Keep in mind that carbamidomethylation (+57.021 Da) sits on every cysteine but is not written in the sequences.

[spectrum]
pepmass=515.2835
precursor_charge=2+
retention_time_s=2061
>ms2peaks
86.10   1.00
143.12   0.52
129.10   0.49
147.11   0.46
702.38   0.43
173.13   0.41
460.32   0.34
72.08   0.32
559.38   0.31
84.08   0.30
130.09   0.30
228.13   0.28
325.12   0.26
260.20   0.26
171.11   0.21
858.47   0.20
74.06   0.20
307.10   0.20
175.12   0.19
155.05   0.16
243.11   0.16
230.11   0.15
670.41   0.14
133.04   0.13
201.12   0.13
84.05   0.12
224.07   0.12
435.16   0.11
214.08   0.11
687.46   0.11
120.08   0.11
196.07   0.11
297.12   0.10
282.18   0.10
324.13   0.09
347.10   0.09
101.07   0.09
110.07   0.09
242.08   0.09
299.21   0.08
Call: GN[Ammonia-loss]STQVSLIK (prob. 75%)
Measured neutral mass: 1028.552 Da
Peak identities: immonium V (72.08) | immonium T (74.06) | immonium Q-17 (84.05) | immonium K-17 (84.08) | immonium L/I (86.10) | immonium Q (101.07) | y1-18 (129.10) | y1-17 (130.09) | y1 (147.11) | b2 (155.05) | internal-SL-28 (173.13) | internal-SL (201.12) | a3 (214.08) | b3-18 (224.07) | internal-QV (228.13) | internal-TQ (230.11) | b3 (242.08) | y2 (260.20) | b4-18 (325.12) | y4 (460.32) | y5 (559.38) | y6-17 (670.41)

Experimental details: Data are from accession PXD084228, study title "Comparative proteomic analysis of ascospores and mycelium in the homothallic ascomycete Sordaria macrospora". The specimen is from Sordaria macrospora. The sample: genotype: wild type; medium: SWG medium. The peptides come from proteins digested with trypsin. Recorded with HCD fragmentation (instrument: Q Exactive HF).